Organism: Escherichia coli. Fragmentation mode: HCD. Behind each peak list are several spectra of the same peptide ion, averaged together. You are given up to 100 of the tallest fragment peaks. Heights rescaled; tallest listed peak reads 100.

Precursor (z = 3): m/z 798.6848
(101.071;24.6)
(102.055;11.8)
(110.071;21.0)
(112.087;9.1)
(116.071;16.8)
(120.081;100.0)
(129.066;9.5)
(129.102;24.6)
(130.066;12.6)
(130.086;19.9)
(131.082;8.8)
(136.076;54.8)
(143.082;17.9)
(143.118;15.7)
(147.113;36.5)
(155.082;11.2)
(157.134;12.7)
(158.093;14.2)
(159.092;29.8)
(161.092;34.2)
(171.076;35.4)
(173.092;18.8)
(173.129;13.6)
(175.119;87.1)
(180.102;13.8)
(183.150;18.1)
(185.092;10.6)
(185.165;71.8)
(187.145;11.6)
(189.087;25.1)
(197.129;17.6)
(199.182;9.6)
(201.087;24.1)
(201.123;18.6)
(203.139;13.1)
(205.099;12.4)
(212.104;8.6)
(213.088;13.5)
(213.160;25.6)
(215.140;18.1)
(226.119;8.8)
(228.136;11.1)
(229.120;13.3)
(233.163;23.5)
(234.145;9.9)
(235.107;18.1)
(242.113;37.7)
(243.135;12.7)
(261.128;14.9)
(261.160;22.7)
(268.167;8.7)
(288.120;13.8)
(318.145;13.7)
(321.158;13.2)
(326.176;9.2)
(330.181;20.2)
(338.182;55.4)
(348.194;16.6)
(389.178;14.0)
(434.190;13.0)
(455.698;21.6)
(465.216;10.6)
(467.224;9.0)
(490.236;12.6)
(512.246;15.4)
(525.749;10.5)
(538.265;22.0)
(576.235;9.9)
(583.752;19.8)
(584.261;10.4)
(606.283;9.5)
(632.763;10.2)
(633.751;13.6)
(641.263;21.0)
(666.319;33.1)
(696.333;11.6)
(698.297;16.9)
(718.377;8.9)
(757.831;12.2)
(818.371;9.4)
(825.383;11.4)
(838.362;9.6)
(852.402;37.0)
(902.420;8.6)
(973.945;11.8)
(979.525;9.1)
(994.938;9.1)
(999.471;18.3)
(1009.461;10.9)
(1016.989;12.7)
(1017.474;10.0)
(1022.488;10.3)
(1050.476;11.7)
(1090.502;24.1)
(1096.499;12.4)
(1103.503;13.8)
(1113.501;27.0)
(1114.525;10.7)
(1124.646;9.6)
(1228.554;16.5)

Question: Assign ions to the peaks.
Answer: [(175.119, "y1 +R"), (338.182, "y2 +Y"), (467.224, "y3 +E"), (538.265, "y4 +A"), (666.319, "y5 +Q"), (852.402, "y6 +W"), (999.471, "y7 +F"), (1113.501, "y8 +N"), (1228.554, "y9 +D"), (189.087, "b2 +TS"), (158.093, "y1-NH3"), (321.158, "y2-NH3"), (1096.499, "y8-NH3"), (171.076, "b2-H2O"), (242.113, "b3-H2O"), (161.092, "a2"), (101.071, "immonium Q"), (102.055, "immonium E"), (112.087, "immonium R-NH3"), (120.081, "immonium F"), (136.076, "immonium Y"), (159.092, "immonium W")]

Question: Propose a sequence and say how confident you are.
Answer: TSAEALQQAIDDNFWQAEYR with a potassium ion in place of a proton (+37.956 Da); the site is not settled (0.99)

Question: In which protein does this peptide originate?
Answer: NAD-dependent malic enzyme (maeA, P26616), residues 539 to 558.

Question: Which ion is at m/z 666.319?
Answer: m/z 666.319 is y5: the last 5 residues (QAEYR), charge 1+.